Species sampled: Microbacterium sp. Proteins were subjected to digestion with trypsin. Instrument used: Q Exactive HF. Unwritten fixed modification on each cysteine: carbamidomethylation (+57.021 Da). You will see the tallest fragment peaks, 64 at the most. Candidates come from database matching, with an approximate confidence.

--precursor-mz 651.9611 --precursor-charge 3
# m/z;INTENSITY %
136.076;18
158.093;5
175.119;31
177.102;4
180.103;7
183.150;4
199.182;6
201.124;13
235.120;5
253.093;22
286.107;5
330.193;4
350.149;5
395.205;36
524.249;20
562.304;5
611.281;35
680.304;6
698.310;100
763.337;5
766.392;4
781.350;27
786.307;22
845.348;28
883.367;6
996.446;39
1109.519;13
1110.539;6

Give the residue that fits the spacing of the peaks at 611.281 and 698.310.
The two peaks differ by 87.029; this matches serine (S), residue mass 87.032.

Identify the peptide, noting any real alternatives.
LPHDVGFDDLM(ox)SSEGYR
Reliability: near certain, 99%

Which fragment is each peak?
175.119 (y1); 395.205 (y3); 524.249 (y4); 611.281 (y5); 698.310 (y6); 845.348 (y7); 562.304 (b5); 766.392 (b7); 996.446 (b9); 158.093 (y1-NH3); 680.304 (y6-H2O); 781.350 (y7-CH4SO); 330.193 (b3-H2O); 183.150 (a2); 235.120 (internal PH); 253.093 (internal HD); 350.149 (internal PHD); 136.076 (imm. Y)

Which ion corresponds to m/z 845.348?
The ion observed at m/z 845.348 is y7. It represents the last 7 residues (MSSEGYR), charge 1+.

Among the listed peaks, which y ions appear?
y1, y3, y4, y5, y6 and y7.